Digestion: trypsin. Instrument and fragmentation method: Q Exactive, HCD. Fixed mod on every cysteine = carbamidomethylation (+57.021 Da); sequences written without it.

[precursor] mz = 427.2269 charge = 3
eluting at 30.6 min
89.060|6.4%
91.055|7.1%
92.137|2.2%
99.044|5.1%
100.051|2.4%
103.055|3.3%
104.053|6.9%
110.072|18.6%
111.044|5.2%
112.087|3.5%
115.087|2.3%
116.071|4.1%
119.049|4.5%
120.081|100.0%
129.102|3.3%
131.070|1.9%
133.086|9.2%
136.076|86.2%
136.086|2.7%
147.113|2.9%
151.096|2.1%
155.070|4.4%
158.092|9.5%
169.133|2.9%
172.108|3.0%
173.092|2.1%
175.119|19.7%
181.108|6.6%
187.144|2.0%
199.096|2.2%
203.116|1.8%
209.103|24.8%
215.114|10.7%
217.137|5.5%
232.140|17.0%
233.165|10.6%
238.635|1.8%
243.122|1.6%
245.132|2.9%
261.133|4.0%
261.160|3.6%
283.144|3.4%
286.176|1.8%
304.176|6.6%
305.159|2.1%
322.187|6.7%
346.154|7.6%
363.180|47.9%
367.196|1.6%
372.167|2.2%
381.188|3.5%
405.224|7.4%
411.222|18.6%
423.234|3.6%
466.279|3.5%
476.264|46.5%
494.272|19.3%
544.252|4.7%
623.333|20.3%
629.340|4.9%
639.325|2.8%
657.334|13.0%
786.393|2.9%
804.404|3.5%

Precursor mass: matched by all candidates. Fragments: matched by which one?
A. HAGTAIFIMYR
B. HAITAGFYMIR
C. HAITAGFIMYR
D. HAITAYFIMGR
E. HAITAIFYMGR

The peptide is HAITAYFIMGR (D).

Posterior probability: 99%
Marked peaks: 175.119 y1+; 232.140 y2+; 363.180 y3+; 476.264 y4+; 238.635 y4++; 623.333 y5+; 786.393 y6+; 209.103 b2+; 322.187 b3+; 423.234 b4+; 494.272 b5+; 657.334 b6+; 804.404 b7+; 158.092 y1-NH3+; 215.114 y2-NH3+; 346.154 y3-NH3+; 304.176 b3-H2O+; 405.224 b4-H2O+; 203.116 b4-H2O++; 639.325 b6-H2O+; 181.108 a2+; 466.279 a5+; 629.340 a6+; 173.092 int(TA); 217.137 int(IM-CO); 233.165 int(FI-CO); 245.132 int(IM); 261.160 int(FI); 286.176 int(AIT); 104.053 imm. M; 110.072 imm. H; 112.087 imm. R-NH3; 120.081 imm. F; 136.076 imm. Y